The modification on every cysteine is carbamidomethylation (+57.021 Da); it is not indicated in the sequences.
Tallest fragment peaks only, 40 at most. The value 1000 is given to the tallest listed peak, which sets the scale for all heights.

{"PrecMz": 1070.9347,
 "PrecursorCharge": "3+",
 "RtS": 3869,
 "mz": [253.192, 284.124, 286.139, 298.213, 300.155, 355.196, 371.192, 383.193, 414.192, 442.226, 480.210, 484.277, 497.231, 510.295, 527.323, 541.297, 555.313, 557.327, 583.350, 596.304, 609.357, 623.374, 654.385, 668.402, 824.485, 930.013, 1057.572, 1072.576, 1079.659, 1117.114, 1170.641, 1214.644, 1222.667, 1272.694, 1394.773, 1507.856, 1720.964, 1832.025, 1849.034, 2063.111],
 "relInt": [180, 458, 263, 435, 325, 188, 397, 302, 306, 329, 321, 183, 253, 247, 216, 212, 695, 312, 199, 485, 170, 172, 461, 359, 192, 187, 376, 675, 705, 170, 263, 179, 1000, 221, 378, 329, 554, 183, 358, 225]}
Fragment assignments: y5 (557.327); y8 (824.485); y10 (1079.659); y13 (1394.773); y14 (1507.856); y17 (1720.964); y18 (1849.034); y24²⁺ (1222.667); b3 (298.213); b6 (555.313); b7 (668.402); y18-NH3 (1832.025); y21-NH3²⁺ (1072.576); a6 (527.323); int(PDA) (284.124); int(DAV) (286.139); int(GEL) (300.155); int(LAGE) (371.192); int(VPDA) (383.193); int(PDAVNV) (596.304)
Assignment: LALAGELVPDAVNVQGGVIAEDVRPGLPLAEK
Certainty: 90%
Matched intensity: 64%
Backbone bonds with an ion: 11 of 31
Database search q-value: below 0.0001
Taxon: Streptomyces peucetius
Observed mass: 3209.782 Da

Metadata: Sample: Streptomyces peucetius subsp. caesius. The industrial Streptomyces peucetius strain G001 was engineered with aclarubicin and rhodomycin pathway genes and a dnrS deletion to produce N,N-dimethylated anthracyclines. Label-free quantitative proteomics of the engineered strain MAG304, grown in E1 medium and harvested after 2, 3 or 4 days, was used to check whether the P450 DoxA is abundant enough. Protease used: trypsin. Data were collected with HCD fragmentation on Q Exactive HF.